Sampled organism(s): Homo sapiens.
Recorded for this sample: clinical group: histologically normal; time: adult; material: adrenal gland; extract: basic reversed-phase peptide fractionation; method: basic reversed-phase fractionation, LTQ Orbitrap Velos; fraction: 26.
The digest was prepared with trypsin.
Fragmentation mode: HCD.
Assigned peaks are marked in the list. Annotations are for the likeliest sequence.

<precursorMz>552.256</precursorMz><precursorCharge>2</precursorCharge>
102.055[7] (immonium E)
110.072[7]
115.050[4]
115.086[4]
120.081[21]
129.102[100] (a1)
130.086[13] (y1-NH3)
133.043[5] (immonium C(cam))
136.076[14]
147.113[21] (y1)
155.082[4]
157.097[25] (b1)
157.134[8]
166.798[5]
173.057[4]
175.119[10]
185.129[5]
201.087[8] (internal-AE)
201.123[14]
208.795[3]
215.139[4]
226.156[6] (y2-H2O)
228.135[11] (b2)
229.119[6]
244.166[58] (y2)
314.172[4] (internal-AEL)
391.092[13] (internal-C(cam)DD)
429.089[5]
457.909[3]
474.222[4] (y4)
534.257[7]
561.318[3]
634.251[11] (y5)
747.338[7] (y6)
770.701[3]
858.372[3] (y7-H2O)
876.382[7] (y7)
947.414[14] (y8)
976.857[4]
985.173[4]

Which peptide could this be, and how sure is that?
1. (carb)-IAELC(cam)DDPK: 99%

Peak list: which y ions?
y1, y2, y4, y5, y6, y7 and y8.

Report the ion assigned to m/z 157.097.
That's b1 at m/z 157.097, in other words the first residue (I), charge 1+.

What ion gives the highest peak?
The ion observed at m/z 129.102 is a1. It represents the first residue (I), charge 1+, minus CO.

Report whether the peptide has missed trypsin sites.
No, none.